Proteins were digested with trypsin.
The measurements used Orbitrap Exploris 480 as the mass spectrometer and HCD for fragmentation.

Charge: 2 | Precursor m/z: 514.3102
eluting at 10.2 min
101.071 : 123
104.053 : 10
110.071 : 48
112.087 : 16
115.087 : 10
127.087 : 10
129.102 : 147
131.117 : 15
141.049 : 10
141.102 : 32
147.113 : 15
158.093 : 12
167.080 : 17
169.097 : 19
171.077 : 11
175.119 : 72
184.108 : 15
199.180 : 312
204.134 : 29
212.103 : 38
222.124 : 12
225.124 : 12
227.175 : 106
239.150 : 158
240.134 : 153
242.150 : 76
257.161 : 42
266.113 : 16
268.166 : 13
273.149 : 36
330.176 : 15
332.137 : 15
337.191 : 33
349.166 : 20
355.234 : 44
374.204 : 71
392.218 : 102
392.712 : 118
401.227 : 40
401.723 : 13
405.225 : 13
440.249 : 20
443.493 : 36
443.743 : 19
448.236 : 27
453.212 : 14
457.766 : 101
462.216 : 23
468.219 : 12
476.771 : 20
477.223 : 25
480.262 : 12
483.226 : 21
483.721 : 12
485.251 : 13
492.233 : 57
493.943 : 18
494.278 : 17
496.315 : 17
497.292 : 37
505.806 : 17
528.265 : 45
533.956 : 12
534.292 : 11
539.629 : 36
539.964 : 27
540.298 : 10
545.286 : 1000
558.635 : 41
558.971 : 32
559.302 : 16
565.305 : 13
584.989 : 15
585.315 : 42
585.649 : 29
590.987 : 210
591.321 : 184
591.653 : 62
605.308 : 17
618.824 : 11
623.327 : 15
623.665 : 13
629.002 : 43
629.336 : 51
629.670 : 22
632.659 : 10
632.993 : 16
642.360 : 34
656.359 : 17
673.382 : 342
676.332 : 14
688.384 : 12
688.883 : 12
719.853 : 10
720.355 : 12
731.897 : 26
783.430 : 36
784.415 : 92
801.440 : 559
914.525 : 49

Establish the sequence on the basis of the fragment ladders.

Precursor record: m/z 514.3102 | charge 2+ | neutral mass 1026.606 Da.

The y-ion series, read from the C-terminus, with a start of 19.018 (water plus a proton):
y1 175.119: +156.101 = R
y3 349.166: +174.047 = a gap, perhaps A + C, or S + S
y4 448.236: +99.070 = V
y5 545.286: +97.050 = P
y6 673.382: +128.096 = K
y7 801.440: +128.058 = Q
y8 914.525: +113.085 = L/I
From the last y ion up to MH+: 113.09 = L/I

The b ladder begins at 1.007 (a proton) and is read from the N-terminus:
b2 227.175: +226.168 = perhaps L/I + L/I
b3 355.234: +128.059 = Q

So far the sequence reads LLQKPV(174.047 Da)R, with masses in place of the unread parts. Each L may be isoleucine.

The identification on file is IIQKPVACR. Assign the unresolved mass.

The gap of 174.047 is AC, calculated 174.046.
The peptide's calculated mass is 1026.601 Da.

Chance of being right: 99%
What each peak is: 545.286 y5, 801.440 y7, 673.382 y6, 199.180 a2, 101.071 Imm-Q, 392.712 y7-NH3²⁺, 227.175 b2, 457.766 y8²⁺, 784.415 y7-NH3, 242.150 int(IQ), 175.119 y1, 914.525 y8, 528.265 y5-NH3, 355.234 b3, 257.161 int(QK), 401.227 y7²⁺, 273.149 y5²⁺, 337.191 y6²⁺, 448.236 y4, 349.166 y3, 656.359 y6-NH3, 112.087 Imm-R-NH3, 332.137 y3-NH3, 268.166 int(PVA), 158.093 y1-NH3